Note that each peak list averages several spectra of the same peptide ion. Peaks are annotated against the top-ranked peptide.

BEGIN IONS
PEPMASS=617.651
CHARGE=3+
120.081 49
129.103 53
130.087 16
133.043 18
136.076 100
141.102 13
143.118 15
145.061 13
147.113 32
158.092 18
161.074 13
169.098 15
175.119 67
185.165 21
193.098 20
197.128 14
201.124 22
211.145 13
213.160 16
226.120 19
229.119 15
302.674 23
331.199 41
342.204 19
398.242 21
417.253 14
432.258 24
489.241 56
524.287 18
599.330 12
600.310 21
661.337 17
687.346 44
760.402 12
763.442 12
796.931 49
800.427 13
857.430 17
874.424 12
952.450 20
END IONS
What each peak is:
| m/z | ion |
|---|---|
| 175.119 | y1 |
| 524.287 | y4 |
| 687.346 | y5 |
| 800.427 | y6 |
| 796.931 | y13^2 |
| 145.061 | b2 |
| 952.450 | b9 |
| 158.092 | y1-NH3 |
| 136.076 | immonium Y |
Match: SGNPVRPEDVIYSYVR
Estimated confidence: 90%
Mods: none
Elemental formula: C82H127N23O26
Theoretical neutral mass: 1849.9323 Da
Stretches of unproven order: S1-G2, P4-D9, S13-V15

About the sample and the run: The sample analysed here came from Escherichia coli. Fragmentation type: HCD.